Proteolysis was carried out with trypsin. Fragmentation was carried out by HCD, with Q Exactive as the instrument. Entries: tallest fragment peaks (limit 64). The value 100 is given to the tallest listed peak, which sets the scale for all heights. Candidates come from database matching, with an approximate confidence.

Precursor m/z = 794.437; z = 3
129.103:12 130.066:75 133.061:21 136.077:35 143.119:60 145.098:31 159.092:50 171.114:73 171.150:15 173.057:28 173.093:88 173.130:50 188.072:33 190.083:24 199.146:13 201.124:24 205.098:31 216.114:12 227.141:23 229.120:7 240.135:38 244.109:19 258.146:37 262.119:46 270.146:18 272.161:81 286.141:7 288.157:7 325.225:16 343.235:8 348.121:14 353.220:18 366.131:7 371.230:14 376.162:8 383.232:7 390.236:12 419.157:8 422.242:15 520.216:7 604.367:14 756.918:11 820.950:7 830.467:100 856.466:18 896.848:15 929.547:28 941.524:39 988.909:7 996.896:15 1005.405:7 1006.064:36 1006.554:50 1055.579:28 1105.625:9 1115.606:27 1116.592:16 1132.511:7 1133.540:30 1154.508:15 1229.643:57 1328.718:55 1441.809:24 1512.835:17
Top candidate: TAVVEGLAQAIVNGEVPETLKDK
Match probability: 0.99
Modified residues: none
Chemical formula: C104H177N27O36
Bond coverage: 14 of 22
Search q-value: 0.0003
Precursor neutral mass: 2380.289 Da
Order not fixed by the main ion series: T1-A2, G6-L7, G14-V16, P17-E18, T19-L20, K21-K23
Peaks accounted for: 390.236 y3, 604.367 y5, 830.467 y7, 1115.606 y10, 1229.643 y11, 1328.718 y12, 1441.809 y13, 1512.835 y14, 756.918 y14++, 820.950 y15++, 856.466 y16++, 941.524 y18++, 1055.579 y20++, 173.093 b2, 272.161 b3, 371.230 b4, 129.103 y1-H2O, 353.220 b4-H2O, 145.098 a2, 343.235 a4, 286.141 int(VEG)